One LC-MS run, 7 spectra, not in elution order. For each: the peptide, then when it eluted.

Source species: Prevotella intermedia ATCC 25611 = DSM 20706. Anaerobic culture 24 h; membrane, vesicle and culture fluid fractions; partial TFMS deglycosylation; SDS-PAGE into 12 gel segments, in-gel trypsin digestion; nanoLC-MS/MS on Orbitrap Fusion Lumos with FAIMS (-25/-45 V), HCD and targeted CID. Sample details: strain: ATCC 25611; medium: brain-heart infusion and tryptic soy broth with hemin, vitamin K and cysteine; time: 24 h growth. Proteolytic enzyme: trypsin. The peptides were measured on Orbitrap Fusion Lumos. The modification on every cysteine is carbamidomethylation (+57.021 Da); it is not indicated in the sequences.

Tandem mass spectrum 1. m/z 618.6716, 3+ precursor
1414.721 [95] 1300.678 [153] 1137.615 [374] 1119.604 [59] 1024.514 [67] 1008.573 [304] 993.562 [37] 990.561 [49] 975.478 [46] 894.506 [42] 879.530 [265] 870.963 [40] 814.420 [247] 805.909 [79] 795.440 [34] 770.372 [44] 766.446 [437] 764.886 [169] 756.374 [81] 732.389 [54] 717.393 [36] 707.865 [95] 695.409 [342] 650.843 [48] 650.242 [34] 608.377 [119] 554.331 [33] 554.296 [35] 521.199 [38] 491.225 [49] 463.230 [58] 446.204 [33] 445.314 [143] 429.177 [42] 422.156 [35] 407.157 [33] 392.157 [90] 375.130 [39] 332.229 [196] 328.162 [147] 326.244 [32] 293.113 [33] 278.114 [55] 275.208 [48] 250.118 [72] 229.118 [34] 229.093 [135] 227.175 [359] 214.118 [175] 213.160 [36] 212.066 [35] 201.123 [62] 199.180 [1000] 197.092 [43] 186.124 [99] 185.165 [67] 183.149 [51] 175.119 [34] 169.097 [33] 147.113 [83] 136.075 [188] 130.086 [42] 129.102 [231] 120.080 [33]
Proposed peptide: LIVNNYEELASYLGKK
ID confidence: 0.99
Other possibilities: nothing close
Matched peaks:
ion	m/z
y1+	147.113
y2+	275.208
y3+	332.229
y4+	445.314
y5+	608.377
y6+	695.409
y7+	766.446
y8+	879.530
y9+	1008.573
y10+	1137.615
y11+	1300.678
y11++	650.843
y12+	1414.721
y12++	707.865
y13++	764.886
y14++	814.420
y15++	870.963
b2+	227.175
b3+	326.244
b5+	554.331
b6+	717.393
b8+	975.478
y1-H2O+	129.102
y1-NH3+	130.086
y9-H2O+	990.561
y10-H2O+	1119.604
y13-NH3++	756.374
y14-NH3++	805.909
a2+	199.180
internal IV-CO	185.165
internal GK	186.124
internal IV	213.160
internal VN	214.118
internal NN	229.093
internal NY-CO	250.118
internal NY	278.114
internal YE	293.113
internal VNN	328.162
internal NNY	392.157
internal NYE	407.157
internal YEE	422.156
internal VNNY	491.225
internal NNYE	521.199
Imm-Y	136.075
Elution time: 44.4 minutes

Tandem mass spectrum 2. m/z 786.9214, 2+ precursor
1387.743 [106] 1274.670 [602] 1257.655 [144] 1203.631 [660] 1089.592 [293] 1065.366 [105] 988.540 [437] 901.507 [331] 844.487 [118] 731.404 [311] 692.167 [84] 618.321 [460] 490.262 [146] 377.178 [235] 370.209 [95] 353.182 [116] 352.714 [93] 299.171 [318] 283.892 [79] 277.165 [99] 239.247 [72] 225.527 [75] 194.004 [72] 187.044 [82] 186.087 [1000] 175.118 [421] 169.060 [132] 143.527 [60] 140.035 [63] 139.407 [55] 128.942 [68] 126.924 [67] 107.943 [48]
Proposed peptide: GQIANTSGLLGAISDR
ID confidence: 0.99
Other possibilities: nothing close
Matched peaks:
ion	m/z
y1+	175.118
y3+	377.178
y4+	490.262
y6+	618.321
y7+	731.404
y8+	844.487
y9+	901.507
y10+	988.540
y11+	1089.592
y12+	1203.631
y13+	1274.670
y14+	1387.743
b2+	186.087
b3+	299.171
b4+	370.209
b2-NH3+	169.060
b4-NH3+	353.182
Elution time: 42.4 minutes

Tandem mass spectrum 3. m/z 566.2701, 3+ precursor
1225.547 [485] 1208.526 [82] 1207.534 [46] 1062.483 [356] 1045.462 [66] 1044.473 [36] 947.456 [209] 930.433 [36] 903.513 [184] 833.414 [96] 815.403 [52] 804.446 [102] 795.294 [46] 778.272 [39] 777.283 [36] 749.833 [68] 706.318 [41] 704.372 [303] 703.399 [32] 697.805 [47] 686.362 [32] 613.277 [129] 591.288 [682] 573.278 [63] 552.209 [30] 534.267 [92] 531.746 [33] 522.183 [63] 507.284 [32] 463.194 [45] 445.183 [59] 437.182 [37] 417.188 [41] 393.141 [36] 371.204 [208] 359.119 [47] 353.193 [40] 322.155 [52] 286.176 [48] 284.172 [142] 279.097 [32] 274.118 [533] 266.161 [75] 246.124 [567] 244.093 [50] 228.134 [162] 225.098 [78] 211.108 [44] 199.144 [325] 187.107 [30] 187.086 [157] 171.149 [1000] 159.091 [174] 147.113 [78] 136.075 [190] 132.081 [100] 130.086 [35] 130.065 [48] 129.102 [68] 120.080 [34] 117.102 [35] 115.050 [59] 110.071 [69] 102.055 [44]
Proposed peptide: VVSWYDNEIGYSHK
ID confidence: 0.99
Other possibilities: nothing close
Matched peaks:
ion	m/z
y1+	147.113
y2+	284.172
y3+	371.204
y4+	534.267
y5+	591.288
y6+	704.372
y7+	833.414
y8+	947.456
y9+	1062.483
y9++	531.746
y10+	1225.547
y10++	613.277
y11++	706.318
y12++	749.833
b2+	199.144
b3+	286.176
y1-H2O+	129.102
y1-NH3+	130.086
y2-H2O+	266.161
y3-H2O+	353.193
y5-H2O+	573.278
y6-H2O+	686.362
y7-H2O+	815.403
y8-NH3+	930.433
y9-H2O+	1044.473
y9-NH3+	1045.462
y10-H2O+	1207.534
y10-NH3+	1208.526
y11-NH3++	697.805
a2+	171.149
internal VS	187.107
internal SH	225.098
internal NE	244.093
internal SW-CO	246.124
internal SW	274.118
internal YD	279.097
internal DNE	359.119
internal YDN	393.141
internal SWY	437.182
internal GYSH	445.183
internal YDNE	522.183
internal SWYD	552.209
Imm-E	102.055
Imm-H	110.071
Imm-Y	136.075
Imm-W	159.091
Elution time: 33.9 minutes

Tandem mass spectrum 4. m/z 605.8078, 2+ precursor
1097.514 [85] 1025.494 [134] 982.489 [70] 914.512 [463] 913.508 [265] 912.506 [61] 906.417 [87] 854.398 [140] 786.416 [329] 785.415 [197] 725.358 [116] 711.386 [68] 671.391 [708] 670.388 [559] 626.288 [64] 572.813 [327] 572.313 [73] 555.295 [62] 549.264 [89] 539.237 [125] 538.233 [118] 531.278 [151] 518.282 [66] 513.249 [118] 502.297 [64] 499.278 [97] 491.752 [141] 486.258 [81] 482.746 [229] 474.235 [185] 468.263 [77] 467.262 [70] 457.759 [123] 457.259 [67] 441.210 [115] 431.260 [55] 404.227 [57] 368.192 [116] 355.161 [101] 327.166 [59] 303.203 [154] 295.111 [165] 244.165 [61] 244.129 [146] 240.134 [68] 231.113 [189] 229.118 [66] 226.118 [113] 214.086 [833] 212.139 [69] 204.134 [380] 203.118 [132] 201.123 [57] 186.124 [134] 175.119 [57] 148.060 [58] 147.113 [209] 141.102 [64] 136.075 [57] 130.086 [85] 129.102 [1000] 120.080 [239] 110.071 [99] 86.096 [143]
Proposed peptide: IDKEVNAHGVE
ID confidence: 0.99
Other possibilities: nothing close
Matched peaks:
ion	m/z
y1+	148.060
y4+	441.210
y6+	626.288
y7+	725.358
y8+	854.398
y9+	982.489
y9++	491.752
y10+	1097.514
y10++	549.264
b2+	229.118
b4+	486.258
b9++	482.746
b9-NH3++	474.235
a2+	201.123
Imm-L/I	86.096
Imm-H	110.071
Likely also present: FM[Oxidation]KDPAAQVGK [z=2] - y1+ 147.113, y2+ 204.134, b2+ 295.111, y3+ 303.203, y4+ 431.260, y5+ 502.297, b4+ 538.233, y7+ 670.388, y8+ 785.415, y9+ 913.508
Elution time: 21.3 minutes

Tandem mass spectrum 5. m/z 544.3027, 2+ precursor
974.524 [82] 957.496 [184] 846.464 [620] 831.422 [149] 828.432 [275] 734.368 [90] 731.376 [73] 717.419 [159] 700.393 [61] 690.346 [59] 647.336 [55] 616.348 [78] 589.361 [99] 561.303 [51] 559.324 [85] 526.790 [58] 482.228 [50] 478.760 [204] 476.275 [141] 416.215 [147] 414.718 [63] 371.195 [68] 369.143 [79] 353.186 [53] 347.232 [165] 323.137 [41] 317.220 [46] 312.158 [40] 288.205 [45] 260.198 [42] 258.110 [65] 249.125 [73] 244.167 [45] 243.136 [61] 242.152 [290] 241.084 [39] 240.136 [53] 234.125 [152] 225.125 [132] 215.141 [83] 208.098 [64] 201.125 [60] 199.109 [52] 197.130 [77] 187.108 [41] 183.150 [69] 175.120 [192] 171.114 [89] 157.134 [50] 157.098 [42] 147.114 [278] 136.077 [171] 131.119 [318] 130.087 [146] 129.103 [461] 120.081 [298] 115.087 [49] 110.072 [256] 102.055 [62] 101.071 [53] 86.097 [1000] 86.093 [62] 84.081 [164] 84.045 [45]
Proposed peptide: LQEQLESLK
ID confidence: 0.99
Other possibilities: nothing close
Matched peaks:
ion	m/z
y1+	147.114
y2+	260.198
y3+	347.232
y4+	476.275
y5+	589.361
y6+	717.419
y7+	846.464
y8+	974.524
b2+	242.152
b3+	371.195
y1-H2O+	129.103
y1-NH3+	130.087
y6-NH3+	700.393
y8-NH3+	957.496
y8-H2O++	478.760
b2-NH3+	225.125
b3-H2O+	353.186
b4-NH3+	482.228
internal SL	201.125
internal LE-CO	215.141
internal LE	243.136
internal QE	258.110
Imm-E-H2O	84.045
Imm-K-NH3	84.081
Imm-L/I	86.097
Imm-Q	101.071
Imm-E	102.055
Elution time: 29.7 minutes

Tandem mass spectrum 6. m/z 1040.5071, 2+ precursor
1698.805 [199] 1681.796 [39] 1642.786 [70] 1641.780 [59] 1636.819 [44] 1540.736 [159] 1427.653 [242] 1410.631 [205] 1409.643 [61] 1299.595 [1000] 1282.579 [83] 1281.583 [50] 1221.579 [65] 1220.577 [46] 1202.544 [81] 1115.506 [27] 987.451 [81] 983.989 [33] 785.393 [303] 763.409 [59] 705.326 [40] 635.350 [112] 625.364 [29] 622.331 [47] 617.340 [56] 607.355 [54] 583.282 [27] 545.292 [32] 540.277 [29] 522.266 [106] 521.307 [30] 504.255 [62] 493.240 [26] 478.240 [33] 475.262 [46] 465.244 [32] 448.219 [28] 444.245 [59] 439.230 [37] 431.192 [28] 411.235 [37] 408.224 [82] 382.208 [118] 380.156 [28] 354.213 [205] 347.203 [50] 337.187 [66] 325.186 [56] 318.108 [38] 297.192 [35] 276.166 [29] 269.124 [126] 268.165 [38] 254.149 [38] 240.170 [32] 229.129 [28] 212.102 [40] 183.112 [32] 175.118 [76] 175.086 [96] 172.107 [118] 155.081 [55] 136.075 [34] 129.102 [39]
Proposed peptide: GGPGLGTIQPSQSDYFQATR
ID confidence: 0.99
Other possibilities: nothing close
Matched peaks:
ion	m/z
y1+	175.118
y2+	276.166
y3+	347.203
y4+	475.262
y5+	622.331
y6+	785.393
y8+	987.451
y9+	1115.506
y10+	1202.544
y11+	1299.595
y12+	1427.653
y13+	1540.736
y14+	1641.780
y15+	1698.805
b3+	212.102
b4+	269.124
b5+	382.208
b6+	439.230
b7+	540.277
y11-H2O+	1281.583
y11-NH3+	1282.579
y12-H2O+	1409.643
y12-NH3+	1410.631
y12-H2O++	705.326
b7-H2O+	522.266
b8-H2O+	635.350
b9-H2O+	763.409
a5+	354.213
a6+	411.235
internal GP	155.081
internal PGL	268.165
internal GPGL	325.186
internal FQAT	448.219
Imm-Y	136.075
y14+ iso1	1642.786
Elution time: 40.1 minutes

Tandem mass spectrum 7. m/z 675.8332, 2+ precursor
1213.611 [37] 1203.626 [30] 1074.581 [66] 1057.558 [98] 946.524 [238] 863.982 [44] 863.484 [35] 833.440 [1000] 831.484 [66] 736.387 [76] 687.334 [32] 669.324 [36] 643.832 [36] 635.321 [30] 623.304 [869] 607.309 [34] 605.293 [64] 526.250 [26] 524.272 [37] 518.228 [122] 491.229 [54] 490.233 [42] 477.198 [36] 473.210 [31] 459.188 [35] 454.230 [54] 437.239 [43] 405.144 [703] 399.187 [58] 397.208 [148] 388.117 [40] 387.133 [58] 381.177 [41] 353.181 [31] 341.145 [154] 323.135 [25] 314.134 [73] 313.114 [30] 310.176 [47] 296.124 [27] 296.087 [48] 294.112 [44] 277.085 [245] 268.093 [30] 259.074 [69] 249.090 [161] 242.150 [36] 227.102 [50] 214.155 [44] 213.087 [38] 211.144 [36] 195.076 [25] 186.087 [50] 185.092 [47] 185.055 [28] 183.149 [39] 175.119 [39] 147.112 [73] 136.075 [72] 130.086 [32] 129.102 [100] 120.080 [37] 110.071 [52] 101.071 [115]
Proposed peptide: M[Oxidation]EQLPLPESYK
ID confidence: 0.99
Other possibilities: nothing close
Matched peaks:
ion	m/z
y1+	147.112
y2+	310.176
y3+	397.208
y4+	526.250
y5+	623.304
y6+	736.387
y7+	833.440
y8+	946.524
y9+	1074.581
y10+	1203.626
b2+	277.085
b3+	405.144
b4+	518.228
y1-H2O+	129.102
y1-NH3+	130.086
y5-H2O+	605.293
y9-NH3+	1057.558
b2-CH4SO+	213.087
b2-H2O+	259.074
b3-CH4SO+	341.145
b3-H2O+	387.133
b3-NH3+	388.117
b4-CH4SO+	454.230
a2+	249.090
a4+	490.233
prec-CH4SO++	643.832
internal LP-CO	183.149
internal LP	211.144
internal QL-CO	214.155
internal PE	227.102
internal QL	242.150
internal PES-H2O	296.124
internal PES	314.134
internal PLPE	437.239
internal PESY	477.198
internal PLPES	524.272
internal PLPESY	687.334
Imm-Q	101.071
Imm-Y	136.075
Elution time: 35.4 minutes